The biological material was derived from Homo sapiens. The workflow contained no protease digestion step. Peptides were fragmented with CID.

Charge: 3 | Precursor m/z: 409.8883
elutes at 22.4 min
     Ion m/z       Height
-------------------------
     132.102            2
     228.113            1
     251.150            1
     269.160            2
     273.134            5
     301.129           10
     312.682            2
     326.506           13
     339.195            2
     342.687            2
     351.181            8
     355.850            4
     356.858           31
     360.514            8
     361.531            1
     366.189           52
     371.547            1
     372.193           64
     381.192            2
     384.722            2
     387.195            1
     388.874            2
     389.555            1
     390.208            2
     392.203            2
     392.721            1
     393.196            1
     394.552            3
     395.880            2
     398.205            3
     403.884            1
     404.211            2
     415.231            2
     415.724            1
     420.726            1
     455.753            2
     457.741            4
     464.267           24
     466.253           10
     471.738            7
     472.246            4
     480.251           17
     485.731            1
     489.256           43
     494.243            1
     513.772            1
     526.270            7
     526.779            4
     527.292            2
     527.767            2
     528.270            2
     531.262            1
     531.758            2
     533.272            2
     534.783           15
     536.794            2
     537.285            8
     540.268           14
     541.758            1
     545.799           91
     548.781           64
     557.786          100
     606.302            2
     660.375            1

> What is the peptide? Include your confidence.
HYARRQFHL
Est. probability: 99%

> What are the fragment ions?
y1+ at 132.10, y2-H2O+ at 251.15, y2+ at 269.16, a2+ at 273.13, b2+ at 301.13, b5++ at 342.69, b6-NH3++ at 398.21, prec-H2O+++ at 403.88, prec-NH3+++ at 404.21, y7-NH3++ at 455.75, y7++ at 464.27, b7-NH3++ at 471.74, b7++ at 480.25, b4+ at 528.27, y8-NH3++ at 537.29, b8-NH3++ at 540.27, y8++ at 545.80, b8++ at 548.78

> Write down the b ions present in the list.
b2, b4, b5, b7 and b8.

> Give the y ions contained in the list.
y1, y2, y7 and y8.